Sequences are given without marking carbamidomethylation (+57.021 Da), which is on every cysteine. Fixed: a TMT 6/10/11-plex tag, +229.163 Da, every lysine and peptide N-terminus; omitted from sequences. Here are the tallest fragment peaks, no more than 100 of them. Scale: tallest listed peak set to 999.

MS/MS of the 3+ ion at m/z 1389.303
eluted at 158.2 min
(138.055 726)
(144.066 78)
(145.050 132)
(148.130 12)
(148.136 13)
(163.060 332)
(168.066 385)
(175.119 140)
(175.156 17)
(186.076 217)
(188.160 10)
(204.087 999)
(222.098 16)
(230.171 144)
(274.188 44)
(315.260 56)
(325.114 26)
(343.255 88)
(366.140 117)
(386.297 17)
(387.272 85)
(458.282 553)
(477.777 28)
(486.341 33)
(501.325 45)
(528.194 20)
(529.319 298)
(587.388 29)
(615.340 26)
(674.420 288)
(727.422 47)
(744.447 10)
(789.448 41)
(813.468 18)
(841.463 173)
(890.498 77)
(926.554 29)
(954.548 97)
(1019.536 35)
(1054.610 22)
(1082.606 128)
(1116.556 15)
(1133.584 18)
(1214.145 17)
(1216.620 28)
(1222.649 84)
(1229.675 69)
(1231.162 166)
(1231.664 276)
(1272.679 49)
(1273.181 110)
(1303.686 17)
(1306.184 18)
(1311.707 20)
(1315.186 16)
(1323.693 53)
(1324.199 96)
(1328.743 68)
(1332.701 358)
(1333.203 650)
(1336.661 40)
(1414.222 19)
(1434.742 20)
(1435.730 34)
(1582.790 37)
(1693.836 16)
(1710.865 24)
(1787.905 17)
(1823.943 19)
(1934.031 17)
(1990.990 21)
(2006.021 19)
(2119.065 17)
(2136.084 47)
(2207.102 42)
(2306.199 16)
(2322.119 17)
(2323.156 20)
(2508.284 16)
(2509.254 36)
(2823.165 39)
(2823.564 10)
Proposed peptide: LDAPTNLQFVN[+1702.5813]ETDSTVLVR with an M+2 precursor, very likely, 90%
Calculated mass: 4162.8876 Da; Bond coverage: 18 of 19; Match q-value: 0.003; Protein: Fibronectin (FN1, P02751); Location: 997-1016; Protein's organism: Homo sapiens; Precursor neutral mass: 4164.887 Da (M+2 peak)
Fragment matches: 138.055 [HexNAc fragment oxonium], 144.066 [HexNAc fragment oxonium], 168.066 [HexNAc-2H2O oxonium], 175.119 [y1], 186.076 [HexNAc-H2O oxonium], 204.087 [HexNAc oxonium], 230.171 [whole tag], 274.188 [y2], 315.260 [a1], 343.255 [b1], 366.140 [HexHexNAc oxonium], 387.272 [y3], 458.282 [b2], 486.341 [y4], 501.325 [a3], 528.194 [Hex2HexNAc oxonium], 529.319 [b3], 587.388 [y5], 674.420 [y6], 727.422 [b5], 789.448 [y7], 813.468 [a6], 841.463 [b6], 890.498 [y8], 926.554 [a7], 954.548 [b7], 1019.536 [y9], 1054.610 [a8], 1082.606 [b8], 1116.556 [y10-NH3], 1133.584 [y10], 1229.675 [b9], 1231.162 [Y0++], 1231.664 [Y0++ M+1], 1311.707 [b10-NH3], 1328.743 [b10], 1332.701 [Y1++], 1333.203 [Y1++ M+1], 1787.905 [b14], 2119.065 [y19]

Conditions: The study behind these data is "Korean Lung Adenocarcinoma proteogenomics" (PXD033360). Species of origin: Homo sapiens. Protein digestion was performed with trypsin. Spectra from Q Exactive, fragmentation method HCD.